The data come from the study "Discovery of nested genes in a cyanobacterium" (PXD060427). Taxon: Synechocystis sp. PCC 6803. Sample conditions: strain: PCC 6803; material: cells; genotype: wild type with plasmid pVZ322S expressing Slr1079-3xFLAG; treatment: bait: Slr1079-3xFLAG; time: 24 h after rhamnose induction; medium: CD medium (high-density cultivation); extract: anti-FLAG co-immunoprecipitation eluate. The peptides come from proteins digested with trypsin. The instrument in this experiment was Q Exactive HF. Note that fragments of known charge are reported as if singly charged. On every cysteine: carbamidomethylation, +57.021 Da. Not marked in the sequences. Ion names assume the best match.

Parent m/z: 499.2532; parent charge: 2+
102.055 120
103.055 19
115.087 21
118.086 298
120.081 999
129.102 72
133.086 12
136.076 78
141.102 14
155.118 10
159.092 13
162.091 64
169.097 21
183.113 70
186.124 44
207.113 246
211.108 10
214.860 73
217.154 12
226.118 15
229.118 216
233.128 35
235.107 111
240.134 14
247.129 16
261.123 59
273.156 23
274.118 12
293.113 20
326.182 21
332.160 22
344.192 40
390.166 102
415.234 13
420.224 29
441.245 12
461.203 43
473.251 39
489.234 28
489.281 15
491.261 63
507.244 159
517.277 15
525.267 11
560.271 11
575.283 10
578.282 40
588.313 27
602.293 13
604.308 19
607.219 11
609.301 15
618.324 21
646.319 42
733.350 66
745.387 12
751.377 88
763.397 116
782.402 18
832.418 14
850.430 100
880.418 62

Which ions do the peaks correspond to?
120.08 -> immonium F, 118.09 -> y1, 207.11 -> a2, 229.12 -> y2-H2O, 507.24 -> y4, 102.06 -> immonium E, 763.40 -> y7, 235.11 -> b2, 390.17 -> int. PYE, 850.43 -> y8, 751.38 -> b7, 136.08 -> immonium Y, 491.26 -> b5, 880.42 -> b8, 261.12 -> int. PY, 186.12 -> int. GK, 461.20 -> int. APYE, 578.28 -> y5, 344.19 -> int. SGKA, 473.25 -> b5-H2O, 233.13 -> int. PY-CO, 420.22 -> b4, 489.23 -> y4-H2O, 588.31 -> b6, 273.16 -> int. SGK, 332.16 -> int. APY, 169.10 -> int. AP, 293.11 -> int. YE, 247.13 -> y2, 141.10 -> int. AP-CO, 832.42 -> y8-H2O, 745.39 -> y7-H2O, 274.12 -> b3-H2O, 560.27 -> y5-H2O

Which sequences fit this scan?
FSGKAPYEV
Probability: 0.99

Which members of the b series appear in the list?
b2, b4, b5, b6, b7 and b8.

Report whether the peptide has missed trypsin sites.
Missed after K4; count 1.